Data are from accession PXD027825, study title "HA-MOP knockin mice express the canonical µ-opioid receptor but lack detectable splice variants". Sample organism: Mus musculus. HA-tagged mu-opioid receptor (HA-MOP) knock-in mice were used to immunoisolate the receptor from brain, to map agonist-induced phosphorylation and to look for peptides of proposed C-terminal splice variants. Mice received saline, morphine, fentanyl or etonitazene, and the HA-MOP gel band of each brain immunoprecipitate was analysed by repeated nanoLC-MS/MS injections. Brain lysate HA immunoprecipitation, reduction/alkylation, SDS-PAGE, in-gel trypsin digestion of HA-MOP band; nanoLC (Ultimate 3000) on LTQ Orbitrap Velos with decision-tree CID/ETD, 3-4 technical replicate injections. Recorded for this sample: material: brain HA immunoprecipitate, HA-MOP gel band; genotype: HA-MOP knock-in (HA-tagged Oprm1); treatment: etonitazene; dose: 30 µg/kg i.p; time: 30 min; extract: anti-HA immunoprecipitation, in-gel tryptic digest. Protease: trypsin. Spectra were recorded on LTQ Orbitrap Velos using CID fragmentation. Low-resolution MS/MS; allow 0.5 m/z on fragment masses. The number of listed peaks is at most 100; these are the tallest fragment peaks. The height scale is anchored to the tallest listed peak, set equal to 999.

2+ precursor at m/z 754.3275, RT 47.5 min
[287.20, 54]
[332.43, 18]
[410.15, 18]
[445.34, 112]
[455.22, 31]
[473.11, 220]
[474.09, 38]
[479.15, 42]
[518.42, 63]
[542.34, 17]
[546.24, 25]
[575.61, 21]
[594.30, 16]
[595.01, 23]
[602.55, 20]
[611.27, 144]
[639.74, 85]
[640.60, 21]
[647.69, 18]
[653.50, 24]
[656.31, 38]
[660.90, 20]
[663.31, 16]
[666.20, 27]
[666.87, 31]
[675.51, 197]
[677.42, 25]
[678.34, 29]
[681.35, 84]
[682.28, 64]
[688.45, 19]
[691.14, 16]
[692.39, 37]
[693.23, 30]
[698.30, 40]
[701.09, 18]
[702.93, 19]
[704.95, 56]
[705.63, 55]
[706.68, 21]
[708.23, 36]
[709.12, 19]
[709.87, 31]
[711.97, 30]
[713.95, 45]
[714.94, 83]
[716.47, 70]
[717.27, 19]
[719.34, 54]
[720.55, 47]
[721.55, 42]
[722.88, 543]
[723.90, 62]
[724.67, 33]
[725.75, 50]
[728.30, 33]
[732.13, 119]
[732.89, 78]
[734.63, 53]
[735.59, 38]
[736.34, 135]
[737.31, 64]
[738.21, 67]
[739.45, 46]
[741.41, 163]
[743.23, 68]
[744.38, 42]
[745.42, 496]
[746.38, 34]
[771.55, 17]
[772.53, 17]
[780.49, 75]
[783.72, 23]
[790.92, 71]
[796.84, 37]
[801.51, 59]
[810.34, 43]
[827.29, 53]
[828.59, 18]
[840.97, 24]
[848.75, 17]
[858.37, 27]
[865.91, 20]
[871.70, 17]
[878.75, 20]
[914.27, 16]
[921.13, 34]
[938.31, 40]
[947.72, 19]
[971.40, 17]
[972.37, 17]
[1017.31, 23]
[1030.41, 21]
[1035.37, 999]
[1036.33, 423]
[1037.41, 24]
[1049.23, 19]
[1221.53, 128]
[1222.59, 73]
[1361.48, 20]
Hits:
- ASQWPQESDM(+15.99)GQK, 99%
Modifications: oxidation on M10 | Molecular formula: C62H94N18O24S | Monoisotopic mass: 1506.6409 Da | Mass error: -0.3 ppm | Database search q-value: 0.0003 | Protein match: SUN domain-containing protein 1 (Sun1, Q9D666) | Organism: Mus musculus | Measured neutral mass: 1506.640 Da
Peak assignments: b3 287.20 | a4 445.34 | b4-H2O 455.22 | b4 473.11 | b4 isotope 474.09 | y4 479.15 | y10 2+ 611.27 | y11 2+ 675.51 | y6 681.35 | b6 698.30 | precursor-H2O 2+ 745.42 | b7 827.29 | y8 938.31 | y9-H2O 1017.31 | y9 1035.37 | y9 isotope 1036.33 | y10 1221.53 | y10 isotope 1222.59